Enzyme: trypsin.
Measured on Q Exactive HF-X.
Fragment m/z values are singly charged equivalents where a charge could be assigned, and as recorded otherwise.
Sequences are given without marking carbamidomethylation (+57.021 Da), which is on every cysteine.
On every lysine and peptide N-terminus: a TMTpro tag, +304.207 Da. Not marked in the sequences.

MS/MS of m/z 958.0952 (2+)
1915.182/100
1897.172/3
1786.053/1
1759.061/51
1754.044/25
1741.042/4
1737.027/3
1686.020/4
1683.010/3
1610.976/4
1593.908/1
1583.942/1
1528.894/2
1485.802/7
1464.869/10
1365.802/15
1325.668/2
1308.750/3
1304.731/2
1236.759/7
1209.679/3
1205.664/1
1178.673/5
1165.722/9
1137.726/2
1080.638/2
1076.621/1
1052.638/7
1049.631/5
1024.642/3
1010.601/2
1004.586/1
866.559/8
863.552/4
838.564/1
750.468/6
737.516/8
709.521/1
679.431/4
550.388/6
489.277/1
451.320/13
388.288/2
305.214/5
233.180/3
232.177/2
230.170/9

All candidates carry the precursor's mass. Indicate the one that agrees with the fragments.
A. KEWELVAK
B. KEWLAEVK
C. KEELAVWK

Option: B; peptide: KEWLAEVK. The number of matched b and y ions is 8 for A, 14 for B and 6 for C.

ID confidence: firm
Peak labels:
- 451.320: y1
- 550.388: y2
- 679.431: y3
- 750.468: y4
- 863.552: y5
- 1049.631: y6
- 1178.673: y7
- 737.516: b1
- 866.559: b2
- 1052.638: b3
- 1165.722: b4
- 1236.759: b5
- 1365.802: b6
- 1464.869: b7
- 709.521: a1
- 838.564: a2
- 1024.642: a3
- 1137.726: a4
- 1915.182: prec
- 305.214: cleaved tag